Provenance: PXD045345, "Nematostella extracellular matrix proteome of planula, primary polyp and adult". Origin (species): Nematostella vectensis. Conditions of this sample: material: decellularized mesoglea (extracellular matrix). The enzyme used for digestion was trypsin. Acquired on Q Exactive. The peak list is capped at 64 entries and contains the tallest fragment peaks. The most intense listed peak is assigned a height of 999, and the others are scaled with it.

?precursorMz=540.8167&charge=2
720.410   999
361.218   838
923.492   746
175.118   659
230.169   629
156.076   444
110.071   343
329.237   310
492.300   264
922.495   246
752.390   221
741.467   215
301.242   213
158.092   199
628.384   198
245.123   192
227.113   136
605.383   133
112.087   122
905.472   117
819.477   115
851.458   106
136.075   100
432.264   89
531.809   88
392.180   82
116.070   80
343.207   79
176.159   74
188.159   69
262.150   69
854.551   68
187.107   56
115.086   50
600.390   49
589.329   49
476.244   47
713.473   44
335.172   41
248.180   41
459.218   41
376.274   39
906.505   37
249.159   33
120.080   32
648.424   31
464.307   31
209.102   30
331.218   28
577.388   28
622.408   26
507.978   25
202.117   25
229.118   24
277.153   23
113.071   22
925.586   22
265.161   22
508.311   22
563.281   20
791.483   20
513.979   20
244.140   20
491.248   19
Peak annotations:
112.087,R-17 immonium
136.075,Y immonium
158.092,y1-17
175.118,y1
187.107,VS internal
229.118,ID internal
230.169,tag ion
244.140,y2-18
245.123,y2-17
249.159,YI-28 internal
262.150,y2
277.153,YI internal
301.242,a1
329.237,b1
343.207,y3-18
361.218,y3
392.180,YID internal
459.218,y4-17
464.307,a2
476.244,y4
491.248,YIDV internal
492.300,b2
531.809,prec-18^2+
577.388,a3
589.329,y5
605.383,b3
720.410,b4
752.390,y6
791.483,a5
819.477,b5
906.505,b6
Best match: [+229.1629]-VYIDVSR
Probability correct: 99%
Lower-ranked matches: -
PTMs: a TMT 6/10/11-plex tag on the N-terminus | Molecular formula: C46[13C]4H82N11[15N]O14 | Calculated mass: 1079.6178 Da | Bond coverage: 6 of 6